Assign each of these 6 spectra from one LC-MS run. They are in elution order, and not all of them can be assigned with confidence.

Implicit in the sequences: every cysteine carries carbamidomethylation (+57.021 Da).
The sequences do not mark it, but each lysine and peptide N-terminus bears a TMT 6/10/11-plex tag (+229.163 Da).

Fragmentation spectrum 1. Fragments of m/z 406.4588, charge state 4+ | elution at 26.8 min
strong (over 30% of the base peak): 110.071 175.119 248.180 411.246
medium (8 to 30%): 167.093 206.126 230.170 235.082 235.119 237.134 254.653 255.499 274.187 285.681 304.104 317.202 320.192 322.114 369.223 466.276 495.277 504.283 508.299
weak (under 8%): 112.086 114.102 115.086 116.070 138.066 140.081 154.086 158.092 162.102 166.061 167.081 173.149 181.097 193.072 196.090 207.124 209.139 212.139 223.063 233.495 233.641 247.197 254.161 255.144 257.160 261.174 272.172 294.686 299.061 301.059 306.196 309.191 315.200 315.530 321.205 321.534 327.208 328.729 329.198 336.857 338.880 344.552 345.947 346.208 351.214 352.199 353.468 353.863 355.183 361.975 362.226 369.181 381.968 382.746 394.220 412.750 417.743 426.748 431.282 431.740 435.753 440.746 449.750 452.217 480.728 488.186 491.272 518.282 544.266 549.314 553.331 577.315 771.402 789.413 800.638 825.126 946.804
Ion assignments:
| m/z | ion |
|---|---|
| 110.071 | imm H |
| 112.086 | imm R-17 |
| 158.092 | y1-17 |
| 175.119 | y1 |
| 206.126 | y3(2+) |
| 207.124 | HP-28 internal |
| 209.139 | HV-28 internal |
| 230.170 | whole tag |
| 235.119 | HP internal |
| 237.134 | HV internal |
| 254.161 | PR internal |
| 254.653 | y4(2+) |
| 257.160 | y2-17 |
| 274.187 | y2 |
| 285.681 | b3(2+) |
| 317.202 | b1 |
| 320.192 | b4-98(2+) |
| 369.181 | b4(2+) |
| 381.968 | precursor-98(4+) |
| 394.220 | y3-17 |
| 411.246 | y3 |
| 440.746 | b7-98(2+) |
| 452.217 | b6-18(2+) |
| 480.728 | b7-18(2+) |
| 491.272 | y4-17 |
| 508.299 | y4 |
| 553.331 | b3-17 |
| 771.402 | y7-18 |
| 789.413 | y7 |
Rank 1: SPRS[+79.9663]PSGHPHVR
ID confidence: 98%
Alternatives: none in contention
PTMs: phosphorylation on S4
Chemical formula: C63[13C]4H109N23[15N]O21P
Protein: Palladin (PALLD, Q8WX93)

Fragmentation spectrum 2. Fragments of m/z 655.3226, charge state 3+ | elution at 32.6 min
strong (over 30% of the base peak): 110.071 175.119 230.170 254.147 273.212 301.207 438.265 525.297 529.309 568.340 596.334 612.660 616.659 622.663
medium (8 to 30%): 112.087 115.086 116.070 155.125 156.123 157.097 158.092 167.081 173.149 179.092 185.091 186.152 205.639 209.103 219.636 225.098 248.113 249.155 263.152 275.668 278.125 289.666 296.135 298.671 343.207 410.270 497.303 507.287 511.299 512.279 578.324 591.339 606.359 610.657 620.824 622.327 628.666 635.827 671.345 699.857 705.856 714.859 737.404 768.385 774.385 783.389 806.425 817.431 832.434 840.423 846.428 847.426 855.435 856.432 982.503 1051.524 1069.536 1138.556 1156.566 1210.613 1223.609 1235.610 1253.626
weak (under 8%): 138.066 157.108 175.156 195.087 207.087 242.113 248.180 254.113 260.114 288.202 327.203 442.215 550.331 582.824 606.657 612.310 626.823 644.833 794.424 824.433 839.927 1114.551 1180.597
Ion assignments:
| m/z | ion |
|---|---|
| 110.071 | imm H |
| 112.087 | imm R-17 |
| 157.097 | PS-28 internal |
| 157.108 | y1-18 |
| 158.092 | y1-17 |
| 167.081 | PS-18 internal |
| 175.119 | y1 |
| 185.091 | PS internal |
| 207.087 | HS-18 internal |
| 219.636 | b2(2+) |
| 225.098 | HS internal |
| 230.170 | whole tag |
| 242.113 | PGS internal |
| 254.147 | b3-18(2+) |
| 263.152 | b3(2+) |
| 273.212 | a1 |
| 278.125 | HSA-18 internal |
| 288.202 | y2 |
| 289.666 | b4-18(2+) |
| 296.135 | HSA internal |
| 298.671 | b4(2+) |
| 301.207 | b1 |
| 343.207 | y6(2+) |
| 410.270 | a2 |
| 438.265 | b2 |
| 497.303 | a3 |
| 507.287 | b3-18 |
| 511.299 | y5-18 |
| 512.279 | y5-17 |
| 525.297 | b3 |
| 529.309 | y5 |
| 568.340 | a4 |
| 578.324 | b4-18 |
| 596.334 | b4 |
| 622.663 | precursor-98(3+) |
| 635.827 | y13-98(2+) |
| 671.345 | y14-98(2+) |
| 714.859 | y15-98(2+) |
| 783.389 | y16-98(2+) |
| 846.428 | b16-98(2+) |
Rank 1: AHSAPSSGTSS[+79.9663]RPGSIR
ID confidence: 30%
Alternatives: AHSAPS[+79.9663]SGTSSRPGSIR, 25%; AHSAPSSGTS[+79.9663]SRPGSIR, 15%; AHSAPSS[+79.9663]GTSSRPGSIR, 15%
These differ only in where the modification sits.
Protein: Kinesin-like protein KIFC3 (KIFC3, Q9BVG8)

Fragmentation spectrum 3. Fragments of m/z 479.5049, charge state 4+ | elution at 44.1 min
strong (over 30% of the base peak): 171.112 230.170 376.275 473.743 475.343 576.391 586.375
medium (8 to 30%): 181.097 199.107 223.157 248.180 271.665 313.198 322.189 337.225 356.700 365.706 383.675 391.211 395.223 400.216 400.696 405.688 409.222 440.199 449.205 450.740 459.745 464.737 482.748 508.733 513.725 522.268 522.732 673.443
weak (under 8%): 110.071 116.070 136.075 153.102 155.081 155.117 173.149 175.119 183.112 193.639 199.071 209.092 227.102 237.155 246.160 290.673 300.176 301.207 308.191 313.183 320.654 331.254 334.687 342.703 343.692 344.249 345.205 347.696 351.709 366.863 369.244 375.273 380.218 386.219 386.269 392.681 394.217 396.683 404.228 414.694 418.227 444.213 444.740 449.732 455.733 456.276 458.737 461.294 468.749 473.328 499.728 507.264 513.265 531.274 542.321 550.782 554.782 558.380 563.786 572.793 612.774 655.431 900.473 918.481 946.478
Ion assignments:
| m/z | ion |
|---|---|
| 171.112 | PT-28 internal |
| 181.097 | PT-18 internal |
| 193.639 | b1(2+) |
| 199.107 | PT internal |
| 209.092 | EP-18 internal |
| 227.102 | EP internal |
| 230.170 | whole tag |
| 237.155 | b2(2+) |
| 271.665 | b3-98(2+) |
| 320.654 | b3(2+) |
| 322.189 | b4-98(2+) |
| 337.225 | y4(2+) |
| 365.706 | b5-98(2+) |
| 376.275 | y1 |
| 386.269 | b1 |
| 405.688 | b5-18(2+) |
| 409.222 | b6-98(2+) |
| 414.694 | b5(2+) |
| 449.205 | b6-18(2+) |
| 456.276 | b2-17 |
| 473.743 | b7-98(2+) |
| 475.343 | y2 |
| 513.725 | b7-18(2+) |
| 522.268 | b8-98(2+) |
| 522.732 | b7(2+) |
| 542.321 | b3-98 |
| 558.380 | y3-18 |
| 572.793 | b9-98(2+) |
| 576.391 | y3 |
| 612.774 | b9-18(2+) |
| 655.431 | y4-18 |
| 673.443 | y4 |
| 946.478 | b7-98 |
Rank 1: RSS[+79.9663]TSSEPTPTVK
ID confidence: 90%
Alternatives: none in contention
PTMs: phosphorylation on S3
Chemical formula: C72[13C]8H138N19[15N]2O30P
Protein: Cytospin-A (SPECC1L, Q69YQ0)

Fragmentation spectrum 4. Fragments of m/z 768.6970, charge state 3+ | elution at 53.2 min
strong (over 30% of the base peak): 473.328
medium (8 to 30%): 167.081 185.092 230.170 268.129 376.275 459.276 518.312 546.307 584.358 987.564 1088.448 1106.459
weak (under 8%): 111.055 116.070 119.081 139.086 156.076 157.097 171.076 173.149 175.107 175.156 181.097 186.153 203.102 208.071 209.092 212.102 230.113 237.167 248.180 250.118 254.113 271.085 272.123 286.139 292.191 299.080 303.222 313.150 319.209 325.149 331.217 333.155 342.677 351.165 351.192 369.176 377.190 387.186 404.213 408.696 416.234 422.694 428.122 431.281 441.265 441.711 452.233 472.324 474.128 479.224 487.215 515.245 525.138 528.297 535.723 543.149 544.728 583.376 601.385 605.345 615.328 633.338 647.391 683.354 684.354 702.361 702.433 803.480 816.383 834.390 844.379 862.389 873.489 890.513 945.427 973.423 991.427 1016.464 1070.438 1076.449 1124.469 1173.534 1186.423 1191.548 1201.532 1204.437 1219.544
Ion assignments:
| m/z | ion |
|---|---|
| 157.097 | PS-28 internal |
| 167.081 | PS-18 internal |
| 175.107 | TT-28 internal |
| 185.092 | PS internal |
| 203.102 | TT internal |
| 212.102 | TQ-18 internal |
| 230.113 | TQ internal |
| 230.170 | whole tag |
| 237.167 | y2(2+) |
| 268.129 | PST-18 internal |
| 286.139 | PST internal |
| 303.222 | a1 |
| 331.217 | b1 |
| 376.275 | y1 |
| 387.186 | PSTT internal |
| 431.281 | a2 |
| 441.265 | b2-18 |
| 459.276 | b2 |
| 473.328 | y2 |
| 515.245 | PSTTQ internal |
| 518.312 | a3 |
| 528.297 | b3-18 |
| 546.307 | b3 |
| 583.376 | y3-18 |
| 584.358 | y3-17 |
| 601.385 | y3 |
| 605.345 | a4 |
| 615.328 | b4-18 |
| 633.338 | b4 |
| 702.361 | b5-98 |
| 702.433 | y4 |
| 803.480 | y5 |
| 862.389 | b6-98 |
| 873.489 | y6-17 |
| 890.513 | y6 |
| 987.564 | y7 |
| 991.427 | b7-98 |
| 1106.459 | b8-98 |
| 1186.423 | b8-18 |
| 1204.437 | b8 |
| 1219.544 | b9-98 |
Rank 1: TQSSS[+79.9663]CEDLPSTTQPK
ID confidence: 95%
Alternatives: none in contention
PTMs: phosphorylation on S5
Chemical formula: C86[13C]8H157N22[15N]2O38PS
Protein: Isoform 3 of Peripheral plasma membrane protein CASK (CASK, O14936-3)

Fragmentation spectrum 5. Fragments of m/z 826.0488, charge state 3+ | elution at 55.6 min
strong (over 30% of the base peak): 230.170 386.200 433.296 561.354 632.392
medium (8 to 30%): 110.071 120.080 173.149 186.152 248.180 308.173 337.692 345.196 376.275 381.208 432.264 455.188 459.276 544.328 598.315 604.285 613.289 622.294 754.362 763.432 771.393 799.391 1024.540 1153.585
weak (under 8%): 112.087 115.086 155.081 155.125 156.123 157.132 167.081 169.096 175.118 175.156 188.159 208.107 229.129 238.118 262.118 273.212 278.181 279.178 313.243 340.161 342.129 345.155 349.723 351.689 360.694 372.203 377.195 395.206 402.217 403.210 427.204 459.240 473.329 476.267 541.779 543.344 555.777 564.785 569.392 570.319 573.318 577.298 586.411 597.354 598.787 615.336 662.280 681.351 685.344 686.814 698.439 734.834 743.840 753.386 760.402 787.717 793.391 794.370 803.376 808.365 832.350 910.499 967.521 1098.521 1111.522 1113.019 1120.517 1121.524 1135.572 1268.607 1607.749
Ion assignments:
| m/z | ion |
|---|---|
| 112.087 | imm R-17 |
| 120.080 | imm F |
| 155.081 | PG internal |
| 230.170 | whole tag |
| 262.118 | GGF internal |
| 308.173 | b4(2+) |
| 340.161 | PGGQ internal |
| 345.196 | b1 |
| 351.689 | b5(2+) |
| 376.275 | y1 |
| 386.200 | b6-98(2+) |
| 402.217 | b2 |
| 433.296 | y2 |
| 455.188 | PGGQD internal |
| 459.240 | b3 |
| 543.344 | y3-18 |
| 544.328 | y3-17 |
| 555.777 | b10-98(2+) |
| 561.354 | y3 |
| 577.298 | y9(2+) |
| 598.315 | b4-17 |
| 613.289 | b11-98(2+) |
| 615.336 | b4 |
| 632.392 | y4 |
| 662.280 | b11(2+) |
| 685.344 | b5-17 |
| 734.834 | b14-98(2+) |
| 763.432 | y5 |
| 771.393 | b6-98 |
| 793.391 | precursor-98(3+) |
| 808.365 | b15-98(2+) |
| 910.499 | y6 |
| 967.521 | y7 |
| 1024.540 | y8 |
| 1135.572 | y9-18 |
| 1153.585 | y9 |
| 1268.607 | y10 |
Rank 1: DGGRSS[+79.9663]PGGQDEGGFMAQGK
ID confidence: 99%
Alternatives: none in contention
PTMs: phosphorylation on S6
Chemical formula: C93[13C]8H161N28[15N]2O38PS
Protein: Paxillin (PXN, P49023)

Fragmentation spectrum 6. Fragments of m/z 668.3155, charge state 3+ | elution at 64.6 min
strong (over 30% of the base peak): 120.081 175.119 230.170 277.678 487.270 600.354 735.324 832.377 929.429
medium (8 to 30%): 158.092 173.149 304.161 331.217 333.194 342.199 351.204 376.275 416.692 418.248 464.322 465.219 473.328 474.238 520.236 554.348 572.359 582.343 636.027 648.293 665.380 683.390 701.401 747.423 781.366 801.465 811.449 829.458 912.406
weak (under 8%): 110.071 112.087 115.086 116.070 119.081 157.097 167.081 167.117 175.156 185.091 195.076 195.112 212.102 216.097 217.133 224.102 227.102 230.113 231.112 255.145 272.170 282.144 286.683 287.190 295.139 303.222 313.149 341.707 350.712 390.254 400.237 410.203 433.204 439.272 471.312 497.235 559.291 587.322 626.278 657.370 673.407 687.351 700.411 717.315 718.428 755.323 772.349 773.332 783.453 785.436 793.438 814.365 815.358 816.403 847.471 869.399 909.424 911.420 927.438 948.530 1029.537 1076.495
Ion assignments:
| m/z | ion |
|---|---|
| 112.087 | imm R-17 |
| 120.081 | imm F |
| 157.097 | PS-28 internal |
| 158.092 | y1-17 |
| 167.081 | PS-18 internal |
| 167.117 | PP-28 internal |
| 175.119 | y1 |
| 185.091 | PS internal |
| 195.112 | PP internal |
| 212.102 | TQ-18 internal |
| 216.097 | SQ internal |
| 230.113 | TQ internal |
| 230.170 | whole tag |
| 282.144 | PPS internal |
| 295.139 | PSQ-18 internal |
| 303.222 | a1 |
| 304.161 | y2 |
| 313.149 | PSQ internal |
| 331.217 | b1 |
| 390.254 | a2 |
| 400.237 | b2-18 |
| 410.203 | PPSQ internal |
| 416.692 | y7(2+) |
| 418.248 | b2 |
| 433.204 | y3 |
| 465.219 | y8(2+) |
| 487.270 | b3-98 |
| 497.235 | PPSQS internal |
| 520.236 | y4 |
| 600.354 | b4-98 |
| 626.278 | PPSQSE internal |
| 648.293 | y5 |
| 701.401 | b5-98 |
| 717.315 | y6-18 |
| 735.324 | y6 |
| 781.366 | b5-18 |
| 814.365 | y7-18 |
| 815.358 | y7-17 |
| 829.458 | b6-98 |
| 832.377 | y7 |
| 909.424 | b6-18 |
| 911.420 | y8-18 |
| 912.406 | y8-17 |
| 927.438 | b6 |
| 929.429 | y8 |
| 1076.495 | y9 |
Rank 1: TSS[+79.9663]LTQFPPSQSEER
ID confidence: 95%
Alternatives: none in contention
PTMs: phosphorylation on S3
Chemical formula: C79[13C]4H133N21[15N]O33P
Protein: Ran-binding protein 3 (RANBP3, Q9H6Z4)

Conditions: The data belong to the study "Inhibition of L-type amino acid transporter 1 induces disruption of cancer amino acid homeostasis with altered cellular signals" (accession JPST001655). Sample species: Homo sapiens. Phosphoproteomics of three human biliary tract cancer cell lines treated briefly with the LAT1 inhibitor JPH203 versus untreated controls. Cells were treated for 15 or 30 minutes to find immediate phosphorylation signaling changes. Tryptic phosphopeptides enriched by Fe(III)-IMAC, TMT 10-plex labeled, mixed, high pH C18 fractionated; nano LC-MS/MS on Q Exactive, MS2-based TMT quantitation. Conditions of this sample: material: biliary tract cancer cells; strain: KKU-100; time: 15 min; extract: Fe(III)-IMAC phosphopeptide enrichment. Digestion protease: trypsin. Instrument for these spectra: Q Exactive.